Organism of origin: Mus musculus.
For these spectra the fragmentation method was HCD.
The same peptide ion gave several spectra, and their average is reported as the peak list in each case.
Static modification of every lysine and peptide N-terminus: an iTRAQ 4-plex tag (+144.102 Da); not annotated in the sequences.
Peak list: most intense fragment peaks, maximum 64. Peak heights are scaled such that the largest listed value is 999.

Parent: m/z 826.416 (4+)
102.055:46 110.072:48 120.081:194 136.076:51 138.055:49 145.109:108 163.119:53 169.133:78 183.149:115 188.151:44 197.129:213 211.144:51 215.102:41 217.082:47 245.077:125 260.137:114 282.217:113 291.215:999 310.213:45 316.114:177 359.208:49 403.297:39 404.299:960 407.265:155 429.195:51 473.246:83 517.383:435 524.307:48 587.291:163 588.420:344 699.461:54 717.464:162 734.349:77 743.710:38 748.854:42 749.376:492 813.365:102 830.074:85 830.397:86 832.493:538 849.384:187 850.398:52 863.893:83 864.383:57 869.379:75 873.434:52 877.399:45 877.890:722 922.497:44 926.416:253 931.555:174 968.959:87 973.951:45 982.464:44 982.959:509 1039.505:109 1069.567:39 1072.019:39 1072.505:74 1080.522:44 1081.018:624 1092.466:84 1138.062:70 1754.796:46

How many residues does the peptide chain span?
The peptide is 25 residues long.

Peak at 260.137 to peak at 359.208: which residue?
The peaks are 99.071 apart, matching valine (V) with residue mass 99.068.

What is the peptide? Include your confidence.
#1 DVNNFDQDFTREEPILT[Phospho]LVDEAIIK (very high, 99%)

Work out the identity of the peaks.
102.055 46 imm. E
110.072 48 unassigned
120.081 194 imm. F
136.076 51 unassigned
138.055 49 unassigned
145.109 108 tag ion
163.119 53 unassigned
169.133 78 unassigned
183.149 115 internal PI-CO
188.151 44 unassigned
197.129 213 unassigned
211.144 51 internal PI
215.102 41 internal VD
217.082 47 internal DE-CO
245.077 125 internal DE
260.137 114 b1
282.217 113 unassigned
291.215 999 y1
310.213 45 unassigned
316.114 177 internal DEA
359.208 49 b2
403.297 39 unassigned
404.299 960 y2
407.265 155 unassigned
429.195 51 internal DEAI
473.246 83 b3
517.383 435 y3
524.307 48 unassigned
587.291 163 b4
588.420 344 y4
699.461 54 y5-H2O
717.464 162 y5
734.349 77 b5
743.710 38 unassigned
748.854 42 b11^2
749.376 492 unassigned
813.365 102 b12^2
830.074 85 unassigned
830.397 86 unassigned
832.493 538 y6
849.384 187 b6
850.398 52 b6 M+1
863.893 83 unassigned
864.383 57 unassigned
869.379 75 b13-NH3^2
873.434 52 unassigned
877.399 45 unassigned
877.890 722 b13^2
922.497 44 unassigned
926.416 253 b14^2
931.555 174 y7
968.959 87 unassigned
973.951 45 b15-H2O^2
982.464 44 unassigned
982.959 509 b15^2
1039.505 109 b16^2
1069.567 39 unassigned
1072.019 39 unassigned
1072.505 74 unassigned
1080.522 44 unassigned
1081.018 624 b17-H3PO4^2
1092.466 84 b8
1138.062 70 unassigned
1754.796 46 b13

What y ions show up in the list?
y1, y2, y3, y4, y5, y6 and y7.